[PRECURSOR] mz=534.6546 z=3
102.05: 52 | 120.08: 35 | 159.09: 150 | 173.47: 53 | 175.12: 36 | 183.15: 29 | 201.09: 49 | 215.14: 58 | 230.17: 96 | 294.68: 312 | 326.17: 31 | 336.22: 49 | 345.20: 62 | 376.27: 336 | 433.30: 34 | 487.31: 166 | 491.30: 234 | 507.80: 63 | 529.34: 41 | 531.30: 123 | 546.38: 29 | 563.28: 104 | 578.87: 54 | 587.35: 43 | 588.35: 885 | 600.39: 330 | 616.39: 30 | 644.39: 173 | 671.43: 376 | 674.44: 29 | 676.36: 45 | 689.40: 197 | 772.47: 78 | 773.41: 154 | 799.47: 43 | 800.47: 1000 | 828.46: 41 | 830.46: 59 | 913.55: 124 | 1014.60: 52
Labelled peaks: y1 +K(tmt) (376.27); y2 +D (491.30); y3 +P (588.35); y3++ (294.68); y4 +T (689.40); y4++ (345.20); b3 +(tmt)-SGL (487.31); b4 +L (600.39); b5 +A (671.43); b6 +E (800.47); b7 +I (913.55); b8 +T (1014.60); a6 (772.47); internal AE (201.09); internal IT (215.14); E immonium (102.05); whole tag (230.17)
Best candidate: (tmt)-SGLLAEITPDK(tmt)
Probability: 0.99
Modified residues: a TMT 6/10/11-plex tag on the N-terminus and a TMT 6/10/11-plex tag on K11; Mass error: -1.4 ppm; Matched intensity: 75%; Bonds covered: 8 of 10; From protein: Maltose/maltodextrin-binding periplasmic protein (malE, P0AEX9); Location: 99-109; Protein's organism: Escherichia coli; Observed mass: 1600.942 Da; Peptide ends: one end was not made by the enzyme

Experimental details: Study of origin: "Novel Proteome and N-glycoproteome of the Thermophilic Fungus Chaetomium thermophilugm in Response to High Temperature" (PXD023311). Species sampled: Thermochaetoides thermophila. Experimental condition: strain: CGMCC 3.17990; material: mycelium; medium: CCM medium; time: 3 days growth; temperature: 30, 50 and 55 °C mixed in one TMT set; fraction: 3. Enzymatic digestion was performed using trypsin. Measured on Q Exactive Plus (HCD).